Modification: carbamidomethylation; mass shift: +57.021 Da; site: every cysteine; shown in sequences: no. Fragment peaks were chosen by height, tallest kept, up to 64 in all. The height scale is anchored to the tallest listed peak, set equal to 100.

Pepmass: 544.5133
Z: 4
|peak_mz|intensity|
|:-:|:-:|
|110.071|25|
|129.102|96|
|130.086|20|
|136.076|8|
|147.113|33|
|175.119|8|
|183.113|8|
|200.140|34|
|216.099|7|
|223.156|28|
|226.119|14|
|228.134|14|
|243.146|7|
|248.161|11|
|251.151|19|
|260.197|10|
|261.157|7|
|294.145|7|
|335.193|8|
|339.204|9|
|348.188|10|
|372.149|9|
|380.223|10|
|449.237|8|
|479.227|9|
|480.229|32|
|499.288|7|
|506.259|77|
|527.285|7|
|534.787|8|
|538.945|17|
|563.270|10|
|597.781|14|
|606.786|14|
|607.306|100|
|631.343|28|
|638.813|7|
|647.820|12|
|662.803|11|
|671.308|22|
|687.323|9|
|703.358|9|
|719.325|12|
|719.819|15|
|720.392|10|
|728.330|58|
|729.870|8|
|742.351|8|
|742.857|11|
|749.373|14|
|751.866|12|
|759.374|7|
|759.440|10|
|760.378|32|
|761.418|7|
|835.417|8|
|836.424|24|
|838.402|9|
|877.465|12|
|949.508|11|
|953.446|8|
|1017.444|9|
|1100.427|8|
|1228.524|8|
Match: NLKNTSN(deam)HTNSENLTGNSTK
Conf.: 35%
Runners-up: NLKNTSNHTN(deam)SENLTGNSTK (30%); NLKN(deam)TSNHTNSENLTGNSTK (25%)
These differ only in where the modification sits.
Explained peaks (top candidate): 110.071 [Imm-H], 129.102 [y1-H2O], 130.086 [y1-NH3], 147.113 [y1], 200.140 [a2], 216.099 [int(NT)], 228.134 [b2], 243.146 [int(KN)], 248.161 [y2], 335.193 [y3], 339.204 [b3-NH3], 449.237 [y4], 506.259 [y5], 563.270 [b10 2+], 597.781 [b11-H2O 2+], 606.786 [b11 2+], 607.306 [y6], 671.308 [b12 2+], 703.358 [y7-NH3], 719.325 [b13-H2O 2+], 719.819 [b13-NH3 2+], 720.392 [y7], 728.330 [b13 2+]

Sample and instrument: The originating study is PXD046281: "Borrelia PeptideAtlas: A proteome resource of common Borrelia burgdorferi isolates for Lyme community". Source species: Borreliella burgdorferi.